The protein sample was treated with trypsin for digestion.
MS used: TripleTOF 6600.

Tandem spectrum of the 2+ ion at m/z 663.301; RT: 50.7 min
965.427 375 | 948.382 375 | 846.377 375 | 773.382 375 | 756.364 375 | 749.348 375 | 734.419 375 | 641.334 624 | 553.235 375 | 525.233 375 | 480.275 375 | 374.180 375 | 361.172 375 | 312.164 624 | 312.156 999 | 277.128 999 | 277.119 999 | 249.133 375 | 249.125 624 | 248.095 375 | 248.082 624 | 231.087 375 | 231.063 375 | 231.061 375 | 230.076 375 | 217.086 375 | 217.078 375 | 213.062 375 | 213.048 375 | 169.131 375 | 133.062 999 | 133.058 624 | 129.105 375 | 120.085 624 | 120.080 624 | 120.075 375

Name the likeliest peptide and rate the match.
1) FEFEPVDTIDN	very high

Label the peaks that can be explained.
120.080 Imm-F, 133.062 y1, 217.086 DT internal, 230.076 y2-H2O, 231.061 y2-NH3, 248.082 y2, 249.125 a2, 277.119 b2, 312.156 PVD internal, 361.172 y3, 525.233 a4, 553.235 b4, 749.348 b6, 756.364 y7-NH3, 773.382 y7, 846.377 b7-H2O, 965.427 b8